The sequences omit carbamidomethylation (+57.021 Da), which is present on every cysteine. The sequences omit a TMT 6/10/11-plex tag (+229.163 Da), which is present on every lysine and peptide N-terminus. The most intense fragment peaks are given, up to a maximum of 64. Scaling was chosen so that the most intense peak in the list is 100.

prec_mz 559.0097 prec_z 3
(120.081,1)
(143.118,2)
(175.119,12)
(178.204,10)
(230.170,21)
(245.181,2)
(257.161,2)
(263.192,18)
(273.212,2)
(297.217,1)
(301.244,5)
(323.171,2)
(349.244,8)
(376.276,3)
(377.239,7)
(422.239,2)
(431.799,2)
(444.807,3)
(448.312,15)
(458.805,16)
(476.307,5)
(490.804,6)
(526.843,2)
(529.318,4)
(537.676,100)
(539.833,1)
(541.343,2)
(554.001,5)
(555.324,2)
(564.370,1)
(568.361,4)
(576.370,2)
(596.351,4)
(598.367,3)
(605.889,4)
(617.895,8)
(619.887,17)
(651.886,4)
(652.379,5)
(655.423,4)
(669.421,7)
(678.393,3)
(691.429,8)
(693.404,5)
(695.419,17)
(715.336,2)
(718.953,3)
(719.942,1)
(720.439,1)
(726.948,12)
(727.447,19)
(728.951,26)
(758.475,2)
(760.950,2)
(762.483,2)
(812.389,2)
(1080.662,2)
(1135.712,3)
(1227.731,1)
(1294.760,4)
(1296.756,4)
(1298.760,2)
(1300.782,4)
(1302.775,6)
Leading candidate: FVM[+15.9949]KPPQVVR, near certain, 99%
Theoretical neutral mass: 1674.0057 Da
Explained intensity: 48%
Backbone bonds with an ion: 7 of 9
Protein's organism: Mus musculus
Measured neutral mass: 1674.007 Da
Residues the ladder does not order: P6-Q7
Assigned peaks: 175.119: y1; 598.367: y5; 695.419: y6; 526.843: y7^2+; 377.239: b1; 476.307: b2; 490.804: b4^2+; 1302.775: b7; 651.886: b7^2+; 257.161: y2-17; 678.393: y6-17; 1135.712: y8-64; 349.244: a1; 448.312: a2; 537.676: precursor-64^3+; 323.171: internal PPQ; 422.239: internal PPQV; 120.081: F immonium; 230.170: intact tag

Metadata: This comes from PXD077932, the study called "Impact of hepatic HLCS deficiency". Origin (species): Mus musculus. The sample: run type: fraction series; material: liver; genotype: Hlcs floxed; time: 24 h fasted; tmt mix: eGFP-injected control and iCre-injected Hlcs liver knockout; fraction: 24. Protein digestion was performed with trypsin. The peptide ions were fragmented by HCD; the mass spectrometer was Orbitrap Fusion Lumos.